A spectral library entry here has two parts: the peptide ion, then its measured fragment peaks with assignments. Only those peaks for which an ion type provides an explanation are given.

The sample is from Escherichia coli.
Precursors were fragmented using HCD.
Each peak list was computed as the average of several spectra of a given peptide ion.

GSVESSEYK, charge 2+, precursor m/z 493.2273
102.055;11 immonium E
117.066;16 a2
129.102;36 y1-H2O
130.086;10 y1-NH3
136.076;8 immonium Y
145.061;19 b2
147.113;22 y1
159.113;18 internal-SV-CO
187.108;7 internal-SV
201.123;17 internal-VE-CO
226.118;42 b3-H2O
229.118;18 internal-VE
244.129;9 b3
310.175;40 y2
421.203;8 y7++
433.156;5 internal-ESSE
526.250;14 y4
613.282;75 y5
724.314;27 y6-H2O
725.299;5 y6-NH3
742.324;100 y6
841.392;25 y7
Estimated confidence: confident, 99%

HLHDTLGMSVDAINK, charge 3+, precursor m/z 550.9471
129.102;92 y1-H2O
130.086;31 y1-NH3
147.113;48 y1
157.133;24 internal-AI-CO
159.113;42 internal-SV-CO
185.128;30 internal-AI
187.108;20 internal-SV
244.129;24 y2-NH3
251.150;36 b2
252.122;31 b4++
261.155;100 y2
286.139;22 internal-VDA
293.640;39 b5-H2O++
300.155;19 internal-DAI
302.134;24 internal-SVD
302.645;74 b5++
370.198;33 b3-H2O
373.171;34 internal-SVDA
374.240;28 y3
387.698;49 b7++
445.276;41 y4
503.236;30 b4
560.303;80 y5
586.272;42 b5-H2O
604.283;53 b5
659.372;35 y6
746.403;94 y7
774.389;64 b7
877.443;19 y8
934.465;45 y9
Estimated confidence: confident, 99%

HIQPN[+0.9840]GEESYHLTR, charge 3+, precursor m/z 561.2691
136.076;41 immonium Y
175.119;42 y1
223.156;100 a2
251.150;64 b2
263.659;27 y4++
276.168;22 y2
361.199;69 b3-H2O
379.210;22 b3
389.251;43 y3
526.312;48 y4
546.255;14 y9++
603.774;16 y10++
652.300;63 y11++
689.376;23 y5
707.323;53 y12-H2O++
707.823;54 y12-NH3++
776.407;36 y6
905.450;26 y7
1091.515;22 y9
1206.538;28 y10
Estimated confidence: confident, 99%